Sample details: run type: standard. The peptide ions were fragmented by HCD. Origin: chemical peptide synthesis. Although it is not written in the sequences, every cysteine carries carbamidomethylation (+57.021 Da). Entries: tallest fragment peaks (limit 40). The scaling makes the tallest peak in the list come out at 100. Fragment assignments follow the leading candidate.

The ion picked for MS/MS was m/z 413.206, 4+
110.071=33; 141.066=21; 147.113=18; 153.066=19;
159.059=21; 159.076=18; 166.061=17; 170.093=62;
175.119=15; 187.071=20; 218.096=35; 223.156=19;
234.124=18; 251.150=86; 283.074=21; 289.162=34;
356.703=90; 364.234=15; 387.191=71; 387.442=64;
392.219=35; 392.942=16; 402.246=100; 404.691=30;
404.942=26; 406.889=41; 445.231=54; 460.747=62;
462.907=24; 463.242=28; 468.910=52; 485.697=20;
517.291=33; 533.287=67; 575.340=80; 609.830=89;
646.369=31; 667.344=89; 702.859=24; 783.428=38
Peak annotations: 175.119 y(1) +R, 289.162 y(2) +N, 402.246 y(3) +I, 533.287 y(4) +M, 646.369 y(5) +I, 783.428 y(6) +H, 392.219 y(6)++, 460.747 y(7)++ +H, 517.291 y(8)++ +L, 609.830 y(10)++ +GQ, 406.889 y(10)+++, 667.344 y(11)++ +D, 445.231 y(11)+++, 702.859 y(12)++ +A, 468.910 y(12)+++, 218.096 a(2), 159.076 int(AD-CO), 187.071 int(AD), 223.156 int(LH-CO), 251.150 int(LH), 110.071 imm H
Assignment: NMADGQLHHIMINR [very high]
Elemental formula: C68H112N24O20S2 | Calculated mass: 1648.7926 Da | Backbone bonds with an ion: 11 of 13 | Order taken from the database: N1-M2, G5-Q6